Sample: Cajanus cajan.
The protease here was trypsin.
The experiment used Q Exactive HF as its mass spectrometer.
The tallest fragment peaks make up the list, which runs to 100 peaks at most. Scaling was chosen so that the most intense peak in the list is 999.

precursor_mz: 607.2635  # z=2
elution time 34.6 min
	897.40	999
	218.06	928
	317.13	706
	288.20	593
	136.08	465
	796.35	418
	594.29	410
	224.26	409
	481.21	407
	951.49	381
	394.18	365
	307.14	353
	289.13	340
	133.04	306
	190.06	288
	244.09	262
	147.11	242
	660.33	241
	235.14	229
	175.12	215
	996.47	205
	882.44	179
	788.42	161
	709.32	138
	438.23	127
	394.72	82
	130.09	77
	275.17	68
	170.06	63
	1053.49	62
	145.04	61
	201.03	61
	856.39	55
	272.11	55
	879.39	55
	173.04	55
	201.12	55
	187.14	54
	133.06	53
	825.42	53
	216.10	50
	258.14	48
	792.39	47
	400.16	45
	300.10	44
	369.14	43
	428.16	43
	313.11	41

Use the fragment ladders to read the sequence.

The precursor, m/z 607.2635 with charge state 2+, has neutral mass 1212.512 Da.

In the y series, reading runs from the C-terminus and begins at water plus a proton (19.018):
y1 147.11: +128.09 = K
y2 307.14: +160.03 = C(+57.02)
y3 394.18: +87.04 = S
y4 481.21: +87.03 = S
y5 594.29: +113.08 = L/I
y6 709.32: +115.03 = D
y7 796.35: +87.03 = S
y8 897.40: +101.05 = T
y9 996.47: +99.07 = V
y10 1053.49: +57.02 = G
Taking the last y ion from MH+ leaves 160.03 = C(+57.02)

b ladder, read from the N-terminal end, beginning with a proton (1.007):
b2 218.06: +217.05 = a gap that may be C(+57.02) + G (this step gives no order)
b3 317.13: +99.07 = V

The peptide that matches is C[Carbamidomethyl]GVTSDLSSC[Carbamidomethyl]K, with a calculated mass of 1212.511 Da. The mass differences alone cannot distinguish L from I.

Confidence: secure, 99%
Explained peaks:
130.09	y1-17
133.04	a1
147.11	y1
190.06	a2
201.12	internal VT
218.06	b2
258.14	internal GVT
289.13	a3
307.14	y2
317.13	b3
394.18	y3
400.16	b4-18
481.21	y4
594.29	y5
709.32	y6
796.35	y7
879.39	y8-18
897.40	y8
996.47	y9
1053.49	y10